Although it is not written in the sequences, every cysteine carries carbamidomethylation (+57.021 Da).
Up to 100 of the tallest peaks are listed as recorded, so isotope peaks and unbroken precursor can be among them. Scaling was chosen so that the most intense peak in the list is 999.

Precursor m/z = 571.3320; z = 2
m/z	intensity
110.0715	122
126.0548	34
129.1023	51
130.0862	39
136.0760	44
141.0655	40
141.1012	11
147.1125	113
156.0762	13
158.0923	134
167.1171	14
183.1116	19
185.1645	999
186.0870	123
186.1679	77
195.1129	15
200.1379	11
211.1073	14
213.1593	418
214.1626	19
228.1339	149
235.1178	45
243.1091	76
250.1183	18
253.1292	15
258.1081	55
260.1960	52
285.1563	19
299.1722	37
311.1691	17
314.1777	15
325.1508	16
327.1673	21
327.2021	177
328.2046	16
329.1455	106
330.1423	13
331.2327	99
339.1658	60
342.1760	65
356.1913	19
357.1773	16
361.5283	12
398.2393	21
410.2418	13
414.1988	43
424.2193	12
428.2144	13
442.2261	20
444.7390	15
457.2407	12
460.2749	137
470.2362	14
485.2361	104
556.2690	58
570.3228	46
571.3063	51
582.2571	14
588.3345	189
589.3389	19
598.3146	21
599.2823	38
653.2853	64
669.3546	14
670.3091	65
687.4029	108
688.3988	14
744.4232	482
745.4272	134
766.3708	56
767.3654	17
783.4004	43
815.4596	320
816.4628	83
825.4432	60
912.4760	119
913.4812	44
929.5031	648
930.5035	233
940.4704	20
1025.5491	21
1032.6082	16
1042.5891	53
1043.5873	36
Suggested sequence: VLNAGVQEAIK - almost certain, 99%
Modified residues: none
Chemical formula: C50H88N14O16
Calculated mass: 1140.6503 Da
Share of listed intensity explained: 81%
Cleavages seen: 10 of 10
Measured neutral mass: 1140.649 Da
Peaks accounted for: 185.16 is a2, 929.50 is y9, 744.42 is y7, 213.16 is b2, 815.46 is y8, 930.50 is y9 13C, 588.33 is y5, 327.20 is b3, 228.13 is int. LN, 460.27 is y4, 745.43 is y7 13C, 158.09 is int. NA-CO, 186.09 is int. NA, 912.48 is y9-NH3, 147.11 is y1, 687.40 is y6, 329.15 is int. QEA, 331.23 is y3, 816.46 is y8 13C, 186.17 is a2 13C, 243.11 is int. NAG, 342.18 is int. NAGV, 339.17 is int. VQE-H2O, 258.11 is int. QE, 1042.59 is y10, 260.20 is y2, 129.10 is y1-H2O, 913.48 is y9-NH3 13C, 414.20 is int. GVQE, 130.09 is y1-NH3, 299.17 is int. LNA, 1043.59 is y10 13C, 398.24 is b4, 442.23 is int. QEAI, 285.16 is int. GVQ, 356.19 is int. LNAG, 589.34 is y5 13C, 214.16 is b2 13C, 328.20 is b3 13C, 357.18 is int. VQE, 428.21 is int. VQEA, 200.14 is int. LN-CO

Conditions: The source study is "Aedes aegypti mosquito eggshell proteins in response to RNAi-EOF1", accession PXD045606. The biological material was derived from Aedes aegypti aegypti. Recorded for this sample: material: eggshell from mature ovarian follicles; extract: 6 M guanidine hydrochloride extraction, gel band; time: 4 days after blood meal. Digest: trypsin. Measured on Q Exactive Plus.